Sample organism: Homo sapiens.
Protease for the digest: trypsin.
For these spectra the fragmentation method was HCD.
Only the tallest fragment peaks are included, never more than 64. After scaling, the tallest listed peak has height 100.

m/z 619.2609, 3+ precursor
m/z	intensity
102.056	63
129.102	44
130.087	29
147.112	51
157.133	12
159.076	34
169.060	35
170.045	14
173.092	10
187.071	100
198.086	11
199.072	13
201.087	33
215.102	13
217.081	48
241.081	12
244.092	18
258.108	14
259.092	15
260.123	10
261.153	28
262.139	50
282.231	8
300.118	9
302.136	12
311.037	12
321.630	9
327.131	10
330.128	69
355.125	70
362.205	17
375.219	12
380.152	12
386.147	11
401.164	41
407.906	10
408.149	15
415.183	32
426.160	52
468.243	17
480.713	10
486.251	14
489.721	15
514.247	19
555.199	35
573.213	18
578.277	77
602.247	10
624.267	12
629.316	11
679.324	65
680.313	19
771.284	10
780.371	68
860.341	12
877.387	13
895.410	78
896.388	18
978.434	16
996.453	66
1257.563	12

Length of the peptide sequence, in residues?
Residue count: 18.

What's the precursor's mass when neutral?
Using (m/z − 1.00728) × 3, the mass is 1854.761 Da.

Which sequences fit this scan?
EGGEAEESATDTTSETNK
Probability correct: 99%

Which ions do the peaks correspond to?
102.056 a1, 129.102 y1-H2O, 130.087 y1-NH3, 147.112 y1, 159.076 a2, 169.060 b2-H2O, 173.092 y3-NH3^2+, 187.071 b2, 199.072 internal ES-H2O, 201.087 internal EA, 217.081 internal ES, 241.081 internal EE-H2O, 244.092 b3, 258.108 internal GEA, 259.092 internal EE, 260.123 internal SAT, 261.153 y2, 330.128 internal EAE, 355.125 b4-H2O, 362.205 y3, 426.160 b5-H2O, 489.721 y9-H2O^2+, 555.199 b6-H2O, 573.213 b6, 578.277 y5, 679.324 y6, 771.284 b8-H2O, 780.371 y7, 877.387 y8-H2O, 978.434 y9-H2O, 996.453 y9

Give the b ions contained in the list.
b2, b3 and b6.

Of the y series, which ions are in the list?
y1, y2, y3, y5, y6, y7 and y9.

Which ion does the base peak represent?
That peak, m/z 187.071, is b2: the first 2 residues (EG), charge 1+.

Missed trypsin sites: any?
No, none.